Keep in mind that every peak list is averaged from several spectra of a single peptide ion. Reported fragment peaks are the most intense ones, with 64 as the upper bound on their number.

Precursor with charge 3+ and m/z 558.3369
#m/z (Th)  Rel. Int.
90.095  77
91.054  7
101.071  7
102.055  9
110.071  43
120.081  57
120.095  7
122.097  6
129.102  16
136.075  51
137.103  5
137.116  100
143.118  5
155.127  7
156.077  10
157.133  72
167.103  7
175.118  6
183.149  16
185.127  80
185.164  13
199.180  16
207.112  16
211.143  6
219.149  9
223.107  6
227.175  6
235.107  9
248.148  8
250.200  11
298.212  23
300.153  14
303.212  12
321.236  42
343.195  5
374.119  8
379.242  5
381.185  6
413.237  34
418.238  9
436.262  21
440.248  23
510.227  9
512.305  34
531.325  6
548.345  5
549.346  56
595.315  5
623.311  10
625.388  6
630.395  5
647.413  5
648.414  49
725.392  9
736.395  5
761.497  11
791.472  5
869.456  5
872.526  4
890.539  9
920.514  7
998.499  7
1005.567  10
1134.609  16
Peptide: ALLLKEDEIVIDR(+10.01)K(+8.01)
Posterior probability: 99%
Elemental formula: C62[13C]12H131N13[15N]6O23
Bond coverage: 11 of 13
Taxon: Escherichia coli
Stretches of unproven order: A1-L2, L4-K5
Assignments:
102.06 → imm. E
137.12 → y1-H2O
155.13 → y1
157.13 → a2
185.13 → b2
298.21 → b3
321.24 → y2
374.12 → internal EDE
436.26 → y3
549.35 → y4
648.41 → y5
761.50 → y6
872.53 → y7-H2O
890.54 → y7
1005.57 → y8
1134.61 → y9

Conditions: Derived from Escherichia coli. Fragmentation type: HCD.